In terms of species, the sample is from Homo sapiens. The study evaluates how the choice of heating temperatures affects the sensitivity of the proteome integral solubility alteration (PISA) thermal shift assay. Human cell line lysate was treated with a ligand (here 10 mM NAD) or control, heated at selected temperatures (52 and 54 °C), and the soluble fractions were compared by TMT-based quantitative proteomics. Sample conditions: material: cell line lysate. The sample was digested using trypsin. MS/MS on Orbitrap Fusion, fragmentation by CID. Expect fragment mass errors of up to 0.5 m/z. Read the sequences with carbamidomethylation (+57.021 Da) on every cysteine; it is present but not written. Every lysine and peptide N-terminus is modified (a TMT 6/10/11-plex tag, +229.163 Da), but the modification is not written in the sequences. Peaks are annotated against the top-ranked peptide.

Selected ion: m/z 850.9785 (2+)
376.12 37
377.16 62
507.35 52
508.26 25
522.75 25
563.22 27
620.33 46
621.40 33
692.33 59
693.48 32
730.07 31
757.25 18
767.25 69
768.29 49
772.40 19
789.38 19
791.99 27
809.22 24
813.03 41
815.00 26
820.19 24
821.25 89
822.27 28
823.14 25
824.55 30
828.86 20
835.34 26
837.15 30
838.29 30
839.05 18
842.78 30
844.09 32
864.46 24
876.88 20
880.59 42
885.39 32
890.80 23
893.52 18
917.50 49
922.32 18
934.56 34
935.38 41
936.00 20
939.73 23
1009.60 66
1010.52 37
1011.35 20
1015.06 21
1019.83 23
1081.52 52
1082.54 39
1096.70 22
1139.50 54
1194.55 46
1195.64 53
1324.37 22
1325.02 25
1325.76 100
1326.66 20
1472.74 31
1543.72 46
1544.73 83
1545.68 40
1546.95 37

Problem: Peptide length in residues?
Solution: Peptide length = 9 residues.

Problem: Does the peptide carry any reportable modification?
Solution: None to report.

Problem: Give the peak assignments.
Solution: {"376.12": "y1", "377.16": "b1", "507.35": "y2", "563.22": "b2", "620.33": "y3", "692.33": "b3", "693.48": "b3 iso1", "767.25": "y4", "821.25": "b4", "822.27": "b4 iso1", "842.78": "parent-NH3^2", "880.59": "y5", "934.56": "b5", "1009.60": "y6", "1010.52": "y6 iso1", "1081.52": "b6", "1082.54": "b6 iso1", "1194.55": "b7", "1325.76": "b8", "1326.66": "b8 iso1"}

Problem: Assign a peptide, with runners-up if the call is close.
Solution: {"FWEELFLMK": "99%"}